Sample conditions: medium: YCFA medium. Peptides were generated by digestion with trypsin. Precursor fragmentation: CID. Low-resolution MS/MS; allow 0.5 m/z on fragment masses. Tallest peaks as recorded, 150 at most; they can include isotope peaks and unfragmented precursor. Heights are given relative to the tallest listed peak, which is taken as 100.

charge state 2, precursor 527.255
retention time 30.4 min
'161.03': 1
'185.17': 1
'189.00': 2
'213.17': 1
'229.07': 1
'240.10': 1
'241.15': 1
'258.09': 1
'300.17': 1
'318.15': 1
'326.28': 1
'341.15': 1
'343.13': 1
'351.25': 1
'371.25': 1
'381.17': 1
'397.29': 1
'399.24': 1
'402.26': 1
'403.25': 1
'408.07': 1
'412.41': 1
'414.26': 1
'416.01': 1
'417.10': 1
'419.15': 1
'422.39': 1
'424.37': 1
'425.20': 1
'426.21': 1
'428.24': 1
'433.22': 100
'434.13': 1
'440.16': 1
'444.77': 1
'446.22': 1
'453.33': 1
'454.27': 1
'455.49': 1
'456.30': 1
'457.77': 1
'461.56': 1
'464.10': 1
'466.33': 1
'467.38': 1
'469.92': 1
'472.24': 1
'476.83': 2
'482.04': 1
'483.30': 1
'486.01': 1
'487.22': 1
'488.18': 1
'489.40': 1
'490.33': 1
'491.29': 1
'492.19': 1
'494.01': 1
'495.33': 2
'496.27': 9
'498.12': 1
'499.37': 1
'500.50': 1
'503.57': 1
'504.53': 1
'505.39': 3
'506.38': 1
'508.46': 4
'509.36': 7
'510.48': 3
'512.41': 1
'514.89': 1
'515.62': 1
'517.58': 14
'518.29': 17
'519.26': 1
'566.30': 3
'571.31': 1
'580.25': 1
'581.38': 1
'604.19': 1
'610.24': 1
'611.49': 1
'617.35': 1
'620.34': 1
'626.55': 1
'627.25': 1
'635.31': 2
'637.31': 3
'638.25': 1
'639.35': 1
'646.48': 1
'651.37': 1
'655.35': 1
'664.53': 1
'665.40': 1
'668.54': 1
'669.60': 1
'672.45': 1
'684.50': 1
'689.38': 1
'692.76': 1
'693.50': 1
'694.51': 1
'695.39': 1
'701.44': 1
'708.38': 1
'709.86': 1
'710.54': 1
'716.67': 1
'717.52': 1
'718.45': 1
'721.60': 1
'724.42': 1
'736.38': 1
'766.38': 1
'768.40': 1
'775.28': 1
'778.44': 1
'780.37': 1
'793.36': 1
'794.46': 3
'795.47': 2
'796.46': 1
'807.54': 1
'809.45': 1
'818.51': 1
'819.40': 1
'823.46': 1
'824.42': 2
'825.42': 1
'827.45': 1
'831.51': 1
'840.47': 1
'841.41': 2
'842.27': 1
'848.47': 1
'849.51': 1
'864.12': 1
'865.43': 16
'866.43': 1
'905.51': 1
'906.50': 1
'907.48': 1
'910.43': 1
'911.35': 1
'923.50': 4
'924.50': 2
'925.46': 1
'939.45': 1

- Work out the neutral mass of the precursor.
  1052.495 Da, i.e. (m/z − 1.00728) × 2.

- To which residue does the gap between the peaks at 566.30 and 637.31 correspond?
  Delta = 71.01; match: alanine (A) (residue mass 71.04).

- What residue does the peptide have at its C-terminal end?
  That is lysine (K).

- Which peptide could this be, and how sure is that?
    TSPMAFTGNK [0.99]

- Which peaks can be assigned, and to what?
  [(433.22, "y8++"), (518.29, "prec-H2O++"), (865.43, "y8"), (637.31, "y6"), (566.30, "y5"), (189.00, "b2"), (866.43, "y8 iso1"), (638.25, "y6 iso1")]

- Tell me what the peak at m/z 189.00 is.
  m/z 189.00: b2, the first 2 residues (TS), charge 1+.

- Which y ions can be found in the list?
  y5, y6 and y8.